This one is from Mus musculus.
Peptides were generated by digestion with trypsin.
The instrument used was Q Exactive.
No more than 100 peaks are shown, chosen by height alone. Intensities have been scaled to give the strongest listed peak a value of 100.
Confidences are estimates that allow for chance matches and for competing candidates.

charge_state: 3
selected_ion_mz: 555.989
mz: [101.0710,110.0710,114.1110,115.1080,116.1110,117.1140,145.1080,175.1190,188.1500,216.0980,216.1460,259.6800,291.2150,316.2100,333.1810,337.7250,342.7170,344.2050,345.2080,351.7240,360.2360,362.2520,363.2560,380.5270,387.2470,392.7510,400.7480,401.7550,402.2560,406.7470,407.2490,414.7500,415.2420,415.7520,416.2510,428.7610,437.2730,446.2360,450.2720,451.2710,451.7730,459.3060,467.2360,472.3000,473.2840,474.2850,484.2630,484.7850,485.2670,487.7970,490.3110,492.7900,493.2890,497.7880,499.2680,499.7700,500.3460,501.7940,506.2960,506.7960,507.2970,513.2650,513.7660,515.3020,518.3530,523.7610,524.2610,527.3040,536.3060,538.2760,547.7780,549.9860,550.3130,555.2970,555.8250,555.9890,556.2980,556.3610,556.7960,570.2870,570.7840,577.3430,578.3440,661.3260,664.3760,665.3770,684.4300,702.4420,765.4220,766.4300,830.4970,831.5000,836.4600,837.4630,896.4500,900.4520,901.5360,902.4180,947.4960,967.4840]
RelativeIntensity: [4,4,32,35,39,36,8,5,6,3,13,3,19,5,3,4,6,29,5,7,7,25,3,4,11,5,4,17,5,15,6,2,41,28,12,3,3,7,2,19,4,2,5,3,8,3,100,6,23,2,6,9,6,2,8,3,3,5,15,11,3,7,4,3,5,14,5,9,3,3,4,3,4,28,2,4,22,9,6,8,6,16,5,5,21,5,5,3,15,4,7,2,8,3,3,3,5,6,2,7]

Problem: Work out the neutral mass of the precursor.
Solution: It comes to 1664.945 Da, via (m/z − 1.00728) × 3.

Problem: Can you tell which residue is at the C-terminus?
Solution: Residue: lysine (K).

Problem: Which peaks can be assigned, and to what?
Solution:
- 291.22: y1 +K[+144.1021]
- 362.25: y2 +A
- 490.31: y3 +Q
- 577.34: y4 +S
- 664.38: y5 +S
- 765.42: y6 +T
- 836.46: y7 +A
- 518.35: b2 +[+144.1021]-K[+144.1021]T
- 259.68: b2²⁺
- 702.44: b4 +PS
- 351.72: b4²⁺
- 830.50: b5 +Q
- 415.75: b5²⁺
- 901.54: b6 +A
- 451.27: b6²⁺
- 501.79: b7²⁺ +T
- 472.30: y3-H2O
- 473.28: y3-NH3
- 947.50: y8-NH3
- 500.35: b2-H2O
- 684.43: b4-H2O
- 342.72: b4-H2O²⁺
- 406.75: b5-H2O²⁺
- 492.79: b7-H2O²⁺
- 536.31: b8-H2O²⁺
- 549.99: prec-H2O³⁺
- 550.31: prec-NH3³⁺
- 555.99: prec³⁺
- 101.07: immonium Q
- 145.11: whole tag
- 114.11: reporter
- 115.11: reporter
- 116.11: reporter
- 117.11: reporter
- 363.26: y2 13C
- 407.25: b5-H2O²⁺ 13C
- 416.25: b5²⁺ 13C
- 451.77: b6²⁺ 13C
- 474.29: y3-NH3 13C
- 493.29: b7-H2O²⁺ 13C
- 578.34: y4 13C
- 665.38: y5 13C
- 766.43: y6 13C
- 831.50: b5 13C
- 837.46: y7 13C

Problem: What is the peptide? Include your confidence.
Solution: [+144.1021]-K[+144.1021]TPSQATSSQAK[+144.1021], near certain

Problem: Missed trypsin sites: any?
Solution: 1; cleavage was missed after K1.

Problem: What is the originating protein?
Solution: Membrane-bound acylglycerophosphatidylinositol O-acyltransferase MBOAT7 (Mboat7, Q8CHK3), residues 456 to 467.

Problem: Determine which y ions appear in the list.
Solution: y1, y2, y3, y4, y5, y6 and y7.

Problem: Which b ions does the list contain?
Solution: b2, b4, b5, b6 and b7.